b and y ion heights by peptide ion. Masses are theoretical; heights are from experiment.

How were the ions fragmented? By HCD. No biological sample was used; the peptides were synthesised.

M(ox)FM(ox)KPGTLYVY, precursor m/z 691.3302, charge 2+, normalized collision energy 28
BEGIN PEAKS
182.081 | 407 (y1)
281.150 | 618 (y2)
295.111 | 147 (b2)
413.185 | 80 (b7++)
442.146 | 195 (b3)
444.213 | 52 (y3)
469.727 | 643 (b8++)
551.259 | 999 (b9++)
557.297 | 11 (y4)
570.241 | 95 (b4)
600.793 | 166 (b10++)
724.316 | 22 (b6)
812.419 | 97 (y7)
825.363 | 138 (b7)
938.447 | 653 (b8)
940.514 | 62 (y8)
1087.549 | 94 (y9)
1101.511 | 666 (b9)
1200.579 | 84 (b10)
1234.618 | 14 (y10)
END PEAKS

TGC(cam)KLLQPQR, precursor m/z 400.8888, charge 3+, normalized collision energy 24
BEGIN PEAKS
159.076 | 72 (b2)
175.119 | 86 (y1)
200.619 | 109 (y3++)
303.178 | 43 (y2)
319.107 | 36 (b3)
337.189 | 19 (b6++)
400.230 | 999 (y3)
441.780 | 70 (y7++)
447.202 | 39 (b4)
521.795 | 155 (y8++)
528.289 | 141 (y4)
550.306 | 216 (y9++)
560.286 | 98 (b5)
641.373 | 73 (y5)
673.370 | 165 (b6)
754.457 | 60 (y6)
END PEAKS

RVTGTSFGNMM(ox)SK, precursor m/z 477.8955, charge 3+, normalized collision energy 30
BEGIN PEAKS
147.113 | 95 (y1)
234.145 | 154 (y2)
256.177 | 43 (b2)
258.150 | 15 (b5++)
357.224 | 26 (b3)
381.180 | 209 (y3)
414.246 | 171 (b4)
415.680 | 53 (y7++)
512.221 | 196 (y4)
515.294 | 318 (b5)
526.253 | 53 (b10++)
602.326 | 999 (b6)
626.264 | 281 (y5)
643.287 | 55 (b12++)
683.285 | 920 (y6)
749.394 | 80 (b7)
806.416 | 68 (b8)
830.354 | 150 (y7)
917.386 | 25 (y8)
920.458 | 21 (b9)
END PEAKS

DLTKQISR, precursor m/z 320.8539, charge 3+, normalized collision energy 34
BEGIN PEAKS
175.119 | 925 (y1)
229.118 | 48 (b2)
262.151 | 594 (y2)
316.198 | 174 (y5++)
366.722 | 123 (y6++)
375.235 | 453 (y3)
423.264 | 48 (y7++)
503.294 | 999 (y4)
631.389 | 78 (y5)
END PEAKS

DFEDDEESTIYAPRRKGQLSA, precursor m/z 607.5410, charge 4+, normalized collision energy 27
BEGIN PEAKS
177.087 | 50 (y2)
263.103 | 410 (b2)
392.145 | 106 (b3)
453.933 | 34 (y12+++)
487.616 | 22 (y13+++)
506.804 | 58 (y9++)
507.172 | 20 (b4)
516.627 | 86 (y14+++)
542.323 | 140 (y10++)
559.641 | 13 (y15+++)
622.199 | 71 (b5)
623.854 | 801 (y11++)
640.997 | 44 (y17+++)
679.340 | 177 (y18+++)
680.396 | 535 (y12++)
722.354 | 184 (y19+++)
730.920 | 548 (y13++)
751.242 | 83 (b6)
774.436 | 999 (y14++)
838.958 | 442 (y15++)
880.284 | 32 (b7)
903.479 | 137 (y16++)
960.992 | 139 (y17++)
1018.506 | 46 (y18++)
END PEAKS

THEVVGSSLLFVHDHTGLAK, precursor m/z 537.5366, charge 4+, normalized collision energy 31
BEGIN PEAKS
147.113 | 185 (y1)
218.150 | 142 (y2)
239.114 | 224 (b2)
312.161 | 22 (b6++)
313.685 | 22 (y6++)
368.156 | 393 (b3)
388.255 | 38 (y4)
439.728 | 519 (y8++)
467.225 | 571 (b4)
489.262 | 379 (y9++)
562.796 | 688 (y10++)
566.293 | 360 (b5)
606.304 | 37 (b17+++)
619.338 | 999 (y11++)
623.315 | 220 (b6)
626.362 | 174 (y6)
675.880 | 273 (y12++)
710.347 | 95 (b7)
719.396 | 225 (y13++)
741.389 | 279 (y7)
762.912 | 38 (y14++)
791.423 | 111 (y15++)
797.379 | 211 (b8)
878.448 | 339 (y8)
910.463 | 33 (b9)
977.516 | 129 (y9)
1124.585 | 87 (y10)
END PEAKS

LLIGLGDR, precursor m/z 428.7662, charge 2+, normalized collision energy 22
BEGIN PEAKS
175.119 | 19 (y1)
227.175 | 610 (b2)
230.629 | 2 (y4++)
259.140 | 1 (y5++)
290.146 | 5 (y2)
315.682 | 208 (y6++)
340.259 | 52 (b3)
347.167 | 104 (y3)
372.224 | 29 (y7++)
397.281 | 42 (b4)
460.251 | 69 (y4)
510.365 | 15 (b5)
517.273 | 568 (y5)
567.386 | 1 (b6)
630.357 | 999 (y6)
682.413 | 1 (b7)
743.441 | 71 (y7)
END PEAKS

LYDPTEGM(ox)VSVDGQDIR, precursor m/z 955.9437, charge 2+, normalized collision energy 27
BEGIN PEAKS
175.119 | 56 (y1)
277.155 | 58 (b2)
288.203 | 253 (y2)
392.182 | 146 (b3)
403.230 | 51 (y3)
489.234 | 12 (b4)
531.289 | 17 (y4)
568.274 | 5 (y10++)
588.310 | 201 (y5)
590.282 | 23 (b5)
596.785 | 5 (y11++)
661.306 | 9 (y12++)
703.337 | 226 (y6)
711.830 | 21 (y13++)
719.325 | 119 (b6)
760.357 | 999 (y14++)
776.346 | 25 (b7)
802.405 | 92 (y7)
817.870 | 224 (y15++)
889.437 | 409 (y8)
899.402 | 21 (y16++)
923.382 | 56 (b8)
988.506 | 173 (y9)
1022.450 | 61 (b9)
1109.482 | 14 (b10)
1135.541 | 54 (y10)
1192.563 | 266 (y11)
1208.550 | 11 (b11)
1321.605 | 82 (y12)
1323.577 | 26 (b12)
1422.653 | 38 (y13)
1519.706 | 97 (y14)
1623.684 | 5 (b15)
1634.733 | 34 (y15)
1797.796 | 3 (y16)
END PEAKS

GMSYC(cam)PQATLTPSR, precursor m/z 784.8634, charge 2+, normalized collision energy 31
BEGIN PEAKS
175.119 | 35 (y1)
189.069 | 68 (b2)
276.101 | 70 (b3)
359.204 | 174 (y3)
439.165 | 31 (b4)
460.251 | 102 (y4)
485.769 | 112 (y9++)
565.785 | 81 (y10++)
573.336 | 46 (y5)
599.195 | 12 (b5)
674.383 | 131 (y6)
745.420 | 124 (y7)
873.479 | 67 (y8)
895.344 | 8 (b8)
970.532 | 999 (y9)
1130.562 | 206 (y10)
1293.626 | 30 (y11)
1380.658 | 46 (y12)
END PEAKS